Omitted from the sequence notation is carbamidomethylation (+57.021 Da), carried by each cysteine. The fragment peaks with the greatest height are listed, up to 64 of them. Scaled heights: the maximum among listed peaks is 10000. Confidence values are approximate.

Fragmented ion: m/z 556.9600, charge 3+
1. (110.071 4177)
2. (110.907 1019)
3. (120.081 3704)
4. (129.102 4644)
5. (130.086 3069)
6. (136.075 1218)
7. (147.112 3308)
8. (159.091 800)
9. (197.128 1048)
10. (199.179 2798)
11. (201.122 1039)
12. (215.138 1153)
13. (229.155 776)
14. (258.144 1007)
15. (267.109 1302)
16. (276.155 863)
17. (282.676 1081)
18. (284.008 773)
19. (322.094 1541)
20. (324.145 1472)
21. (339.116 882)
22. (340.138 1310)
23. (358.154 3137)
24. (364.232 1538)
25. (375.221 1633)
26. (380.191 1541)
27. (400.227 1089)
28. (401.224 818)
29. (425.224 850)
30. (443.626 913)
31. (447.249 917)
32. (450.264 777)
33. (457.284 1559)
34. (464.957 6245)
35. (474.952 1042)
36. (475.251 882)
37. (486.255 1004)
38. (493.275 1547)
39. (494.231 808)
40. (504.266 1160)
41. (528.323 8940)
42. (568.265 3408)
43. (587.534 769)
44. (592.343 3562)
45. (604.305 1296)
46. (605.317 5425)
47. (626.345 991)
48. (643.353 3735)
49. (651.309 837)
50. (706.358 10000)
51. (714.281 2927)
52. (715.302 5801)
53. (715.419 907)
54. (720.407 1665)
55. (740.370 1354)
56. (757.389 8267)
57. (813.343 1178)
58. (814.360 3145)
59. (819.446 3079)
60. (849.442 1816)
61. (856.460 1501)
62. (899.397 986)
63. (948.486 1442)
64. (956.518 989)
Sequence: LLHEVQELTTEVEK as its M+1 isotope 0.90
Modifications: none | Molecular formula: C73H122N18O26 | Monoisotopic mass: 1666.8778 Da | Intensity explained: 41% | Bonds covered: 11 of 13 | From protein: Dynactin subunit 2 (DCTN2, Q13561) | Position in protein: 106-119 | Protein's organism: Homo sapiens | Residues the ladder does not order: L1-H3
Peak identities:
1. (110.071 4177) = imm(H)
2. (110.907 1019) = ?
3. (120.081 3704) = ?
4. (129.102 4644) = y1-H2O
5. (130.086 3069) = y1-NH3
6. (136.075 1218) = ?
7. (147.112 3308) = y1
8. (159.091 800) = ?
9. (197.128 1048) = ?
10. (199.179 2798) = a2
11. (201.122 1039) = ?
12. (215.138 1153) = ?
13. (229.155 776) = ?
14. (258.144 1007) = y2-H2O
15. (267.109 1302) = ?
16. (276.155 863) = y2
17. (282.676 1081) = ?
18. (284.008 773) = ?
19. (322.094 1541) = ?
20. (324.145 1472) = ?
21. (339.116 882) = ?
22. (340.138 1310) = ?
23. (358.154 3137) = ?
24. (364.232 1538) = b3
25. (375.221 1633) = y3
26. (380.191 1541) = int. LHE
27. (400.227 1089) = ?
28. (401.224 818) = y7-H2O 2+
29. (425.224 850) = b7 2+
30. (443.626 913) = ?
31. (447.249 917) = ?
32. (450.264 777) = ?
33. (457.284 1559) = ?
34. (464.957 6245) = ?
35. (474.952 1042) = ?
36. (475.251 882) = ?
37. (486.255 1004) = y4-H2O
38. (493.275 1547) = b4
39. (494.231 808) = int. HEVQ
40. (504.266 1160) = y4
41. (528.323 8940) = ?
42. (568.265 3408) = ?
43. (587.534 769) = ?
44. (592.343 3562) = b5
45. (604.305 1296) = ?
46. (605.317 5425) = y5
47. (626.345 991) = ?
48. (643.353 3735) = ?
49. (651.309 837) = ?
50. (706.358 10000) = y6
51. (714.281 2927) = ?
52. (715.302 5801) = ?
53. (715.419 907) = ?
54. (720.407 1665) = b6
55. (740.370 1354) = ?
56. (757.389 8267) = ?
57. (813.343 1178) = ?
58. (814.360 3145) = ?
59. (819.446 3079) = y7
60. (849.442 1816) = b7
61. (856.460 1501) = ?
62. (899.397 986) = ?
63. (948.486 1442) = y8
64. (956.518 989) = ?

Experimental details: Origin (species): Homo sapiens. Cleavage enzyme: trypsin. Fragmentation by HCD.